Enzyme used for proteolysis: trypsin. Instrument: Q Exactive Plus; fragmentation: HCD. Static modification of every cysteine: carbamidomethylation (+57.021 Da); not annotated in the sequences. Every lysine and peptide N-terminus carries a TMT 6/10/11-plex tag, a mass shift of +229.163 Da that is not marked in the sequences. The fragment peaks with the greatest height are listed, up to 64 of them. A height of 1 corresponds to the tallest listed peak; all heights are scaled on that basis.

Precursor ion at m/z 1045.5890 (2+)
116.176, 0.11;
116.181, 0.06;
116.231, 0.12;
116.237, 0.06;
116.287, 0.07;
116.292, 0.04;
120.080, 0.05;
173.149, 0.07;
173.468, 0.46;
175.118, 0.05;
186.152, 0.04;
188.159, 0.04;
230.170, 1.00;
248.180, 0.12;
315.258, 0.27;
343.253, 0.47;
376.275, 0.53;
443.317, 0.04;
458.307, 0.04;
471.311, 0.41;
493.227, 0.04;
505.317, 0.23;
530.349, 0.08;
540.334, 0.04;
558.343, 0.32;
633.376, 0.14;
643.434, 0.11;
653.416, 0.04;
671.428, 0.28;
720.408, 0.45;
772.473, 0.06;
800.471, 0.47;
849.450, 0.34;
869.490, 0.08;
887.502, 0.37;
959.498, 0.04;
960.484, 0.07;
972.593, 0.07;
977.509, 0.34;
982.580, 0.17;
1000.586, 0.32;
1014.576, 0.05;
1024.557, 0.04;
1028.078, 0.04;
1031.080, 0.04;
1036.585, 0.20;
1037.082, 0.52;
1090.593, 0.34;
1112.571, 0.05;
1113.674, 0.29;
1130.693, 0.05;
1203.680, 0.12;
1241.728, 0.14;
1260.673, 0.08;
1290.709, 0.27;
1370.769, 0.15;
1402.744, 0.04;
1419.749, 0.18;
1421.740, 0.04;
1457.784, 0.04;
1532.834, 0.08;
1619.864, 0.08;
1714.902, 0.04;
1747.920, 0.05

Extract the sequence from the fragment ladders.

For precursor m/z 1045.5890 and charge 2+: neutral mass 2089.163 Da.

From the C-terminus, the y series, with water plus one proton (19.018) as its origin:
y1 376.275: +357.257 = K(+229.16)
y2 505.317: +129.042 = E
y3 633.376: +128.059 = Q
y4 720.408: +87.032 = S
y5 849.450: +129.042 = E
y6 977.509: +128.059 = Q
y7 1090.593: +113.084 = L/I
y8 1203.680: +113.087 = L/I
y9 1290.709: +87.029 = S
y10 1419.749: +129.040 = E
y11 1532.834: +113.085 = L/I
y12 1619.864: +87.030 = S
y13 1747.920: +128.056 = Q
Remainder from the last y ion to MH+: 342.25 = L/I with the terminal +229.16

Starting from a proton (1.007), the b series reads from the N-terminus:
b1 343.253: +342.246 = L/I with the terminal +229.16
b2 471.311: +128.058 = Q
b3 558.343: +87.032 = S
b4 671.428: +113.085 = L/I
b5 800.471: +129.043 = E
b6 887.502: +87.031 = S
b7 1000.586: +113.084 = L/I
b8 1113.674: +113.088 = L/I
b9 1241.728: +128.054 = Q
b10 1370.769: +129.041 = E
b 1714.902: +344.133 = a stretch of undetermined residues
Delta (MH+ - H2O - last b): 357.26 = K(+229.16)

IQSLESLLQESQEK is the matched peptide, and its calculated mass is 2089.167 Da. Caveat: nothing in these steps tells L from I.

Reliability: 99%
Matched peaks: 376.28 [y(1)], 505.32 [y(2)], 633.38 [y(3)], 720.41 [y(4)], 849.45 [y(5)], 977.51 [y(6)], 1090.59 [y(7)], 1203.68 [y(8)], 1290.71 [y(9)], 1419.75 [y(10)], 1532.83 [y(11)], 1619.86 [y(12)], 1747.92 [y(13)], 343.25 [b(1)], 471.31 [b(2)], 558.34 [b(3)], 671.43 [b(4)], 800.47 [b(5)], 887.50 [b(6)], 1000.59 [b(7)], 1113.67 [b(8)], 1241.73 [b(9)], 1370.77 [b(10)], 1714.90 [b(13)], 959.50 [y(6)-H2O], 960.48 [y(6)-NH3], 540.33 [b(3)-H2O], 653.42 [b(4)-H2O], 869.49 [b(6)-H2O], 982.58 [b(7)-H2O], 315.26 [a(1)], 443.32 [a(2)], 530.35 [a(3)], 643.43 [a(4)], 772.47 [a(5)], 972.59 [a(7)], 1036.59 [prec-H2O++], 1037.08 [prec-NH3++], 230.17 [cleaved tag]